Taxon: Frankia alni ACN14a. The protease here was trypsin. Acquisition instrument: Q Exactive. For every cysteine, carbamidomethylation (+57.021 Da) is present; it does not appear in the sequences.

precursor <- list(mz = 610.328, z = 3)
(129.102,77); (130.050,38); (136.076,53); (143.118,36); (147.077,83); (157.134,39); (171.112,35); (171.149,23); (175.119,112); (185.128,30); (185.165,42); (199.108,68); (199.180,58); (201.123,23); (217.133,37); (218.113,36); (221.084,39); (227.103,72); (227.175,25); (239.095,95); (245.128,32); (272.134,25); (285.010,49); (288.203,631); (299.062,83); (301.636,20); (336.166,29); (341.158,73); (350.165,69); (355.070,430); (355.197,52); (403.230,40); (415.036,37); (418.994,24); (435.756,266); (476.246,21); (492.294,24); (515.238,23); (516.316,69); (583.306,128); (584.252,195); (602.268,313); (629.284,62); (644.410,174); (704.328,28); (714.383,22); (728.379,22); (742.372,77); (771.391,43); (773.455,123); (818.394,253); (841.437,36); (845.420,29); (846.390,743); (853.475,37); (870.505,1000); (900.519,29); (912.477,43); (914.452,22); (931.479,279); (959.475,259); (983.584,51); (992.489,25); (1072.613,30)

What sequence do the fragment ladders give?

The 3+ precursor ion, m/z 610.328, has neutral mass 1827.962 Da.

The y series goes from the C-terminus, and its starting value is water plus a proton (19.018):
y1 175.119: +156.101 = R
y2 288.203: +113.084 = L/I
y3 403.230: +115.027 = D
y4 516.316: +113.086 = L/I
y5 644.410: +128.094 = K
y6 773.455: +129.045 = E
y7 870.505: +97.050 = P
y8 983.584: +113.079 = L/I
Intact peptide (MH+) less the final y ion: 845.39 = a gap of unknown composition

b series, N-terminal end first, starting from the mass of a proton (1.007):
b2 272.134: +271.127 = a gap consistent with D + R
b4 515.238: +243.104 = a gap consistent with D + K, or D + Q, or E + N, or G + W
b5 602.268: +87.030 = S
b7 846.390: +244.122 = a gap consistent with F + P, or L/I + M
b8 959.475: +113.085 = L/I

So far the sequence reads [271.127][243.104]S[244.122]LPEKLDLR, with masses in place of the unread parts. Read L as L or I.

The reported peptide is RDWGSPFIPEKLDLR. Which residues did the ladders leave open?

The gap of 271.127 is RD, calculated 271.128.
The gap of 243.104 is WG, calculated 243.101.
The gap of 244.122 is PF, calculated 244.121.
Whole peptide: calculated 1827.963 Da, measured 1827.962.

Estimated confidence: very high
What each peak is:
mz,ion
175.12,y1
199.11,int(PE-CO)
217.13,int(PF-CO)
227.10,int(PE)
245.13,int(PF)
272.13,b2
288.20,y2
301.64,b5++
341.16,b6-H2O++
350.17,b6++
355.20,int(PEK)
403.23,y3
435.76,y7++
492.29,y8++
515.24,b4
516.32,y4
583.31,int(PEKLD)
602.27,b5
644.41,y5
771.39,b13++
773.46,y6
818.39,a7
846.39,b7
853.48,y7-NH3
870.51,y7
931.48,a8
959.48,b8
983.58,y8